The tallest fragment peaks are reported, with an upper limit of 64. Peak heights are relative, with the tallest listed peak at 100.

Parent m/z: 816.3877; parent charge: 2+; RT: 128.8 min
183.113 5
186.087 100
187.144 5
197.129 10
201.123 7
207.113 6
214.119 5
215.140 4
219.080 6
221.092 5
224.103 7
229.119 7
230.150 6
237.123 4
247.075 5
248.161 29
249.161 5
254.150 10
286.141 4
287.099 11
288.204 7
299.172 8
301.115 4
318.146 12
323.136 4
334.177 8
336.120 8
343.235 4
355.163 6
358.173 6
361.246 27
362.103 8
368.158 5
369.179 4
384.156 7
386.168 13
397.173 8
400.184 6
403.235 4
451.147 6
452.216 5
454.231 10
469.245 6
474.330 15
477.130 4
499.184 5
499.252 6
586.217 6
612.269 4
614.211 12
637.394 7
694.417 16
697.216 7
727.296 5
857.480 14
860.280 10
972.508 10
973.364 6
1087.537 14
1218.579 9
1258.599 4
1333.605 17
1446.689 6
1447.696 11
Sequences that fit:
1. GQLDMDDYGYILTK	99%
PTMs: none
Monoisotopic mass: 1630.7549 Da
Precursor error: +3.7 ppm
Share of listed intensity explained: 63%
Taxon: Chlorobaculum tepidum
Residues the ladder does not order: G1-Q2, T13-K14
Fragment ions: 186.087 -> b_2, 248.161 -> y_2, 361.246 -> y_3, 1333.605 -> y_11, 694.417 -> y_6, 474.330 -> y_4, 857.480 -> y_7, 1087.537 -> y_9, 197.129 -> LT-H2O internal, 972.508 -> y_8, 1218.579 -> y_10, 336.120 -> DYG internal, 334.177 -> GYI internal, 299.172 -> b_3, 397.173 -> b_4-NH3, 362.103 -> DMD internal, 229.119 -> LD internal, 201.123 -> LD-CO internal, 384.156 -> YGY internal, 637.394 -> y_5, 219.080 -> DM-CO internal, 230.150 -> y_2-H2O, 451.147 -> DDYG internal, 1446.689 -> y_12, 499.184 -> DYGY internal, 221.092 -> YG internal, 247.075 -> DM internal, 187.144 -> LT-CO internal, 477.130 -> DMDD internal, 215.140 -> LT internal, 343.235 -> y_3-H2O

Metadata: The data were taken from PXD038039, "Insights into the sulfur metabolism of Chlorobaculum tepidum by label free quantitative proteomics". Species: Chlorobaculum tepidum TLS. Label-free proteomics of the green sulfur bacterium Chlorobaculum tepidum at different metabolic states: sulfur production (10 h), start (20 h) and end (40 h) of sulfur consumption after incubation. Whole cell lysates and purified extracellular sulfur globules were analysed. Lysis in S-TRAP buffer, TCEP/IAA, S-TRAP digestion, C18 desalting; nanoLC (C18, 45 min gradient for globules, 180 min for cells) on Orbitrap Fusion Lumos, DDA, HCD. Recorded for this sample: material: whole cell lysate; time: 40 hours post incubation. The protease here was trypsin. The fragments were produced by HCD.